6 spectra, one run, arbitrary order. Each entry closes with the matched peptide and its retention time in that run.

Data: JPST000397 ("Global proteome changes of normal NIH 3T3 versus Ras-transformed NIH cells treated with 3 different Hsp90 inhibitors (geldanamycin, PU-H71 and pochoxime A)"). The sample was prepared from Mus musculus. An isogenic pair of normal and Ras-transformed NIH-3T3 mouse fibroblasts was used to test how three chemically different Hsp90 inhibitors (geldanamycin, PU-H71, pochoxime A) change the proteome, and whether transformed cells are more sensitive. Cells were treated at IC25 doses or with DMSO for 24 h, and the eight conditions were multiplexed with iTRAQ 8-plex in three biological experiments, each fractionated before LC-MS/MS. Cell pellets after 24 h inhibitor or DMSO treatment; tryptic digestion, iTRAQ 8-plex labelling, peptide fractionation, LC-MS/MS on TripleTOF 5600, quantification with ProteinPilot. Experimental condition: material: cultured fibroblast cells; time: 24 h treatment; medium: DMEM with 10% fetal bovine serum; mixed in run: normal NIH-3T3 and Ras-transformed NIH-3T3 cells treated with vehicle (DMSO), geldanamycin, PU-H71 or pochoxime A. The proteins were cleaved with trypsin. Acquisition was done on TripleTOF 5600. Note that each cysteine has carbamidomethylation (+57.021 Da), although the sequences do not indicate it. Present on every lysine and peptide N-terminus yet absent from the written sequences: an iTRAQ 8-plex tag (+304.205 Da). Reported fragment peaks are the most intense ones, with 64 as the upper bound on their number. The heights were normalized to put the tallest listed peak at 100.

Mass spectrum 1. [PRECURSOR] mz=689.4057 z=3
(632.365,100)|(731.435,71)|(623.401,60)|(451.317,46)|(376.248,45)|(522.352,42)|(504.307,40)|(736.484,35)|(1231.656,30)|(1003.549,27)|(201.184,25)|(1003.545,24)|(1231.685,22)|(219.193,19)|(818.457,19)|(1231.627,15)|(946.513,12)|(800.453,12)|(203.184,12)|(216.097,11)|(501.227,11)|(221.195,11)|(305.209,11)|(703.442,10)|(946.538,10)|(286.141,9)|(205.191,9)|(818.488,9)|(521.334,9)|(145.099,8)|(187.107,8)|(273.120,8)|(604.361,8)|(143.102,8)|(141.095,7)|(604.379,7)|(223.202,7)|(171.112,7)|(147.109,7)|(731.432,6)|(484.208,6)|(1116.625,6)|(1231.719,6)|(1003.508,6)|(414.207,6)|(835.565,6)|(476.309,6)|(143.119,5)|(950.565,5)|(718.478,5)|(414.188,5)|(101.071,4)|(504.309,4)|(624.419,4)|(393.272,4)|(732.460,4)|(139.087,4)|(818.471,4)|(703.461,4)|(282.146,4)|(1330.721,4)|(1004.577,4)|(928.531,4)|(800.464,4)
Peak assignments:
ion	m/z
y1	451.32
y2	522.35
y3	623.40
y4	736.48
y5	835.57
y6	950.57
b1	376.25
b2	504.31
b3	632.37
b4	731.44
b5	818.47
b6	946.54
b7	1003.55
b8	1116.63
b9	1231.66
b10	1330.72
y4-18	718.48
y9-17	1231.72
b5-18	800.45
a2	476.31
a3	604.38
a4	703.44
int. GL-28	143.12
int. GL	171.11
int. VS	187.11
int. SQ	216.10
int. SQG	273.12
int. GLD	286.14
immonium Q	101.07
tag ion	305.21
Candidates, best first:
1) AQQVSQGLDVLTAK | confident, 99%
Recorded at 37.0 min

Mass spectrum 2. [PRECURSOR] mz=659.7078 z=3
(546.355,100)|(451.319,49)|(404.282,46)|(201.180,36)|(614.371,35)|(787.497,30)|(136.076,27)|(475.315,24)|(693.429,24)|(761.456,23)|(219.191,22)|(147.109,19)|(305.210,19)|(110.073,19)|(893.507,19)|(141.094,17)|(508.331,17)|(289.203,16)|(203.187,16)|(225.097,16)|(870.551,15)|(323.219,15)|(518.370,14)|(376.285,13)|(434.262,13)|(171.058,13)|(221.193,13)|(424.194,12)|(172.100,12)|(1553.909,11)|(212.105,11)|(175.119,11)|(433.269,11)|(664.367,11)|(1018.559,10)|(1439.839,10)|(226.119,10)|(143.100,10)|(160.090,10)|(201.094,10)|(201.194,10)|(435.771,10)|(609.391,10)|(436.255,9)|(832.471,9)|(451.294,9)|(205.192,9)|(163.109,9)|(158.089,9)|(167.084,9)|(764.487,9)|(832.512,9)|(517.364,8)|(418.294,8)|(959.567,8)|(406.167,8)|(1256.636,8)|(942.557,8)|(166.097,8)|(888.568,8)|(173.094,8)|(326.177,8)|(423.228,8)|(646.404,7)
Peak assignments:
ion	m/z
y1	451.32
y2	614.37
y3	761.46
y4	832.47
y6	1018.56
b1	404.28
b2	475.32
b3	546.36
b5	787.50
b7	959.57
b6-18	870.55
b7-17	942.56
a1	376.29
a3	518.37
int. TA	173.09
immonium Y	136.08
tag ion	305.21
Candidates, best first:
1) VAALQTAADAFYK | confident, 99%
Recorded at 46.7 min

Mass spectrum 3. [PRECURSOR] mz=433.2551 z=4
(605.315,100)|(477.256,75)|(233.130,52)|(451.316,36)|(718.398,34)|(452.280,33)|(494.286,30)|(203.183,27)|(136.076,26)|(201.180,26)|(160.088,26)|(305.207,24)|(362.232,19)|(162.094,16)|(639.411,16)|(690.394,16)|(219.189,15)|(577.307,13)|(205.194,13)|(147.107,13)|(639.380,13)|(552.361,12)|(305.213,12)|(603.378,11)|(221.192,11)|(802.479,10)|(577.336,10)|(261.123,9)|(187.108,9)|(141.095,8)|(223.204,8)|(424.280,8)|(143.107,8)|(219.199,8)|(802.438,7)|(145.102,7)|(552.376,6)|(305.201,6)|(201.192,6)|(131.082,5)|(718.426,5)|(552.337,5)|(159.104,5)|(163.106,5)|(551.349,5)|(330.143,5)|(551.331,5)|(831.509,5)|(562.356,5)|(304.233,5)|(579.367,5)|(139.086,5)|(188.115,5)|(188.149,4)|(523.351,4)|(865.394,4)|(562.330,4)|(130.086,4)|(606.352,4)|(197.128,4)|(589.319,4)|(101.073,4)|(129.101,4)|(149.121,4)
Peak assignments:
ion	m/z
y1	451.32
y2	552.36
b1	362.23
b2	477.26
b3	605.32
b4	718.40
parent^3	577.34
int. QLIP	452.28
immonium Y	136.08
Candidates, best first:
1) GDQLIPYSTK | confident, 98%
Recorded at 28.1 min

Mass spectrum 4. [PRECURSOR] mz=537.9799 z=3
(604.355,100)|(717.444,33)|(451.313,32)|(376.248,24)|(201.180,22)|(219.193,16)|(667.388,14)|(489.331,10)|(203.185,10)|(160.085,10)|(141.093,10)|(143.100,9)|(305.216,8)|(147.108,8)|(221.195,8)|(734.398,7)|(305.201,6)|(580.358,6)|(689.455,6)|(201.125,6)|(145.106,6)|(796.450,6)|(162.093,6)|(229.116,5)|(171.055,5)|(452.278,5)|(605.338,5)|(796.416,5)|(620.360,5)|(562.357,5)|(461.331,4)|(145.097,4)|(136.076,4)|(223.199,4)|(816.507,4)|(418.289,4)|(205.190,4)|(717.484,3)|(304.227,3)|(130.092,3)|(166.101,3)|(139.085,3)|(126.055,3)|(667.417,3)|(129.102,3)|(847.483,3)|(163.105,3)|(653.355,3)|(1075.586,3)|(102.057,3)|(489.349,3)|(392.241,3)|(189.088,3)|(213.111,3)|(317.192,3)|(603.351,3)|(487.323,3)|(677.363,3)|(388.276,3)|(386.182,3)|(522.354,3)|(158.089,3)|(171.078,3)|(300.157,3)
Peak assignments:
ion	m/z
y1	451.31
y2	580.36
y3	667.39
b1	376.25
b2	489.33
b3	604.36
b4	717.44
b5	816.51
a2	461.33
int. LD	229.12
Candidates, best first:
1) ALDIVESEK | confident, 99%
Recorded at 33.0 min

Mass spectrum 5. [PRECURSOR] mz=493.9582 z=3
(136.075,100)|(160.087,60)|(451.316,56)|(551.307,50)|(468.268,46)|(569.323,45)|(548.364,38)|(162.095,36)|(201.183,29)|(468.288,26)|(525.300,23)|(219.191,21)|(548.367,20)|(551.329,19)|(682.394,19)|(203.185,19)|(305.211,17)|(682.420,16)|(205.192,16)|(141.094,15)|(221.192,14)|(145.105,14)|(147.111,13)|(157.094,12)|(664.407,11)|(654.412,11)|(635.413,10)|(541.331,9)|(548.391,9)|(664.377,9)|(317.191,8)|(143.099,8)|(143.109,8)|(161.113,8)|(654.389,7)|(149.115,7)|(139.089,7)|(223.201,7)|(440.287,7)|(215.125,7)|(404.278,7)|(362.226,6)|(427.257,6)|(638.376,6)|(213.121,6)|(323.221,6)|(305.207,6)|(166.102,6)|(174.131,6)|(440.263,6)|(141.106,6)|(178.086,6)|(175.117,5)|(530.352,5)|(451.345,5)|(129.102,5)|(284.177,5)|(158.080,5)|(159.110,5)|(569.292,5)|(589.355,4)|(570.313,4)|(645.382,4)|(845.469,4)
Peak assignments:
ion	m/z
y1	451.32
y2	548.37
y3	635.41
b1	468.27
b2	569.32
b3	682.42
b4	845.47
b2-18	551.31
b3-18	664.41
a1	440.29
a2	541.33
a3	654.41
immonium Y	136.08
tag ion	305.21
Candidates, best first:
1) YTIYSPK | confident, 99%
Recorded at 25.2 min

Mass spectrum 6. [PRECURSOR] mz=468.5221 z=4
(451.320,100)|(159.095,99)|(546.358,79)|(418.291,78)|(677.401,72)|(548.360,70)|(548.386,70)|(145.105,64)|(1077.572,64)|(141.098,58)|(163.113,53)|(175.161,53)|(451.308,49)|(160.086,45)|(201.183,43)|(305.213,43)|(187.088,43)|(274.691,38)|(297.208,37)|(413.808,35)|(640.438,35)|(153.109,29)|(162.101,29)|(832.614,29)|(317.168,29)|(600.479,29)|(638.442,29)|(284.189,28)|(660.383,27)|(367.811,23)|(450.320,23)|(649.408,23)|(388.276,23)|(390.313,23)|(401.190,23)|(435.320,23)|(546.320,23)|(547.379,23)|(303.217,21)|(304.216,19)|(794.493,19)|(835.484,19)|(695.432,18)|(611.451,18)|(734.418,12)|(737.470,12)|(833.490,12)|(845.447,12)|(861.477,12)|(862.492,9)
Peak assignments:
ion	m/z
y1	451.32
y2^2	274.69
y3	695.43
y4	794.49
b1	418.29
b2	546.36
b3	677.40
b6	1077.57
a3	649.41
tag ion	305.21
Candidates, best first:
1) LQMWVDVFPK | confident, 99%
Recorded at 50.8 min